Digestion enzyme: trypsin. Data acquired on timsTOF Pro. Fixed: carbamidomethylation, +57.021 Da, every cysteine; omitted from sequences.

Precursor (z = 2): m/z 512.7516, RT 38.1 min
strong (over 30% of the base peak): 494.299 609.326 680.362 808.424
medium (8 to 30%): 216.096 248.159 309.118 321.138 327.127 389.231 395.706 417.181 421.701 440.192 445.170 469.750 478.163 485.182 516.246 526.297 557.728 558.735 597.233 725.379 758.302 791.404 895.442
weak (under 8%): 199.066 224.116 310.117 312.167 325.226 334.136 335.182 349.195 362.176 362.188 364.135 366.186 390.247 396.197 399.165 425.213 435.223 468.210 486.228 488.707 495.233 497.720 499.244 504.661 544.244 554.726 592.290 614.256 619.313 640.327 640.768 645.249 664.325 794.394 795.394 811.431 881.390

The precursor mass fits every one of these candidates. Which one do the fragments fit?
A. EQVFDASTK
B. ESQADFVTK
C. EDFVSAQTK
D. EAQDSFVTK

Candidate B: ESQADFVTK.

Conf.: firm, 99%
Annotated peaks:
- y_2, 248.159
- b_3-H2O, 327.127
- y_7-H2O++, 395.706
- y_7-NH3++, 396.197
- y_4, 494.299
- y_5, 609.326
- y_6, 680.362
- y_7-NH3, 791.404
- y_7, 808.424